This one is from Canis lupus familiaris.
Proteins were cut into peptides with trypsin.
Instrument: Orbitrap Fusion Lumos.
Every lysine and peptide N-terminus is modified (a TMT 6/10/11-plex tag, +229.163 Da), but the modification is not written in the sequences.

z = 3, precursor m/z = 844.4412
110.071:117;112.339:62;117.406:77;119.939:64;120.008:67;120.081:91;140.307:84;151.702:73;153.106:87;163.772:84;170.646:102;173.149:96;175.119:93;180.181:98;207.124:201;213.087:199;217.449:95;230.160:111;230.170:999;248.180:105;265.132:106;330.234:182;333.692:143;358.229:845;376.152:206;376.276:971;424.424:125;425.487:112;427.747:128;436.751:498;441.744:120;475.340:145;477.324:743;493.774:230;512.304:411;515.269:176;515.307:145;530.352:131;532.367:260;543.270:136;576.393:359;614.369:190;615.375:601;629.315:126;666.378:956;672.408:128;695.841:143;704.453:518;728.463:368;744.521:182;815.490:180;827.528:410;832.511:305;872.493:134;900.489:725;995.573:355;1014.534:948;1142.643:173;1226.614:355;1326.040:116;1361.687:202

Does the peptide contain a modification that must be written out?
No modification to report.

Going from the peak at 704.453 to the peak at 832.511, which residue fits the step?
The gap comes to 128.058. The residue that fits is glutamine (Q), residue mass 128.059.

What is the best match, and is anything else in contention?
QPGPGPHNPDYFYQQVTK (very high)

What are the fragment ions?
376.276 y1, 477.324 y2, 576.393 y3, 704.453 y4, 832.511 y5, 995.573 y6, 1142.643 y7, 358.229 b1, 512.304 b3, 666.378 b5, 900.489 b7, 1014.534 b8, 1226.614 b10, 230.160 y2-H2O 2+, 815.490 y5-NH3, 441.744 b7-H2O 2+, 330.234 a1, 872.493 a7, 213.087 int(PD), 376.152 int(PDY), 543.270 int(PGPGPH), 110.071 imm(H), 120.081 imm(F), 230.170 whole tag

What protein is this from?
Protein transport protein sec16 (SEC16A, A0A8I3RUA0), residues 1049 to 1066; the same sequence is also encoded elsewhere (other genes: 1).